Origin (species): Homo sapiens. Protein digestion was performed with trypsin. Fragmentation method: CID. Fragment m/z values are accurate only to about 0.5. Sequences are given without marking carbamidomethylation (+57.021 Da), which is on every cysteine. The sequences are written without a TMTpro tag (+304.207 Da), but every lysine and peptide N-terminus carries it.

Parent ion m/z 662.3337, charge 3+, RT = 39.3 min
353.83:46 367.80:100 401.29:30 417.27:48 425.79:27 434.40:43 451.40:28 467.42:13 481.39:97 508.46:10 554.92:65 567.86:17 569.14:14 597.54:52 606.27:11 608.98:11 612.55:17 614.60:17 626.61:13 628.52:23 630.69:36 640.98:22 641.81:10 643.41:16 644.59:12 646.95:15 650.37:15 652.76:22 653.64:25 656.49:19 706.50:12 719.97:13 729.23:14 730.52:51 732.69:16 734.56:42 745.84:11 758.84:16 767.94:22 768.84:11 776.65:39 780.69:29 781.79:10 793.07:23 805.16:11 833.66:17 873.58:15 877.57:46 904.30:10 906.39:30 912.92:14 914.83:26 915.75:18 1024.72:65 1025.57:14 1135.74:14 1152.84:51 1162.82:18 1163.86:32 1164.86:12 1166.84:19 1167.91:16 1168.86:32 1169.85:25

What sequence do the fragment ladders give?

In neutral form, the 3+ precursor at m/z 662.3337 has a mass of 1983.979 Da.

y series from the C-terminal end, starting value H2O + H+ (19.018):
y 401.29: +382.27 = an unread stretch
y 643.41: +242.12 = a gap, perhaps E + L/I, or N + Q
y 730.52: +87.11 = S
y 877.57: +147.05 = F
y 1024.72: +147.15 = F
y 1152.84: +128.12 = Q
Final y -> MH+: 832.15 = an unread stretch

b series, read from the N-terminus, beginning at a proton (1.007):
b1 434.40: +433.39 = E with the terminal +304.21
b2 597.54: +163.14 = Y
b3 734.56: +137.02 = H
b4 833.66: +99.10 = V

Combined: EYHVQFFS<242.12><382.27>. These steps give only the mass of each gap.

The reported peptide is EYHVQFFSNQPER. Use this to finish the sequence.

- NQ: calculated 242.102, observed 242.12
- PER: calculated 382.196, observed 382.27
Its calculated mass is 1983.976 Da, and the precursor gives 1983.979.

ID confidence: near certain
Annotated peaks: 401.29 y3 | 643.41 y5 | 730.52 y6 | 877.57 y7 | 1024.72 y8 | 1152.84 y9 | 626.61 y10++ | 776.65 y12++ | 434.40 b1 | 597.54 b2 | 734.56 b3 | 367.80 b3++ | 833.66 b4 | 417.27 b4++ | 481.39 b5++ | 554.92 b6++ | 628.52 b7++ | 729.23 b9++ | 793.07 b10++ | 906.39 b12++ | 719.97 b9-H2O++ | 706.50 a3 | 656.49 precursor-H2O+++ | 1025.57 y8 13C